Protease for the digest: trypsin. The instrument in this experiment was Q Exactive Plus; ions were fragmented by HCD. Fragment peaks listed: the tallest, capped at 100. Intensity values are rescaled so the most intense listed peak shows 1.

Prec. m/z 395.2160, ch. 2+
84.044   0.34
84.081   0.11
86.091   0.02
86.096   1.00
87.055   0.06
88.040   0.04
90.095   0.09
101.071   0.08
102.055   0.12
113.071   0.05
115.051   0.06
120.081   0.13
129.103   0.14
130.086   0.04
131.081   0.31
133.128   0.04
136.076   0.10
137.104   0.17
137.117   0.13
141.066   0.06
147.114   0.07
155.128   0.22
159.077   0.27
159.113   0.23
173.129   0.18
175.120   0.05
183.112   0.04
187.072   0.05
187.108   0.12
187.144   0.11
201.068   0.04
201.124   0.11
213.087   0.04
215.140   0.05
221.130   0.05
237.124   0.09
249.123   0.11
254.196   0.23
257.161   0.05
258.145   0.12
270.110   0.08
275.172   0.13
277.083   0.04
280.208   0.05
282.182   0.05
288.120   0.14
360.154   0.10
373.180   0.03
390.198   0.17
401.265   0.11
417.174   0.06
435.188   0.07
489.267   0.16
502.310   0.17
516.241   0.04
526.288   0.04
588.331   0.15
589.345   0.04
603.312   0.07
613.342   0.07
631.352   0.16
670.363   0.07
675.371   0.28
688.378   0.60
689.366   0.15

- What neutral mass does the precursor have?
  788.417 Da = 2 × (m/z − 1.00728).

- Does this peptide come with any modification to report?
  Reportable modification: yes; a heavy SILAC label on K7.

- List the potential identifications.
  * TGETFVK[+8.0142] (confidence 0.99)

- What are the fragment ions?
  688.378: y(6)
84.044: imm E-H2O
131.081: a(2)
159.077: b(2)
254.196: y(2)
155.128: y(1)
502.310: y(4)
631.352: y(5)
288.120: b(3)
120.081: imm F
137.117: y(1)-H2O
102.055: imm E
401.265: y(3)
270.110: b(3)-H2O
670.363: y(6)-H2O
613.342: y(5)-H2O
435.188: internal-GETF
141.066: b(2)-H2O

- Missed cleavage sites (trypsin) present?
  No missed cleavages.

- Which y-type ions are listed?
  y1, y2, y3, y4, y5 and y6.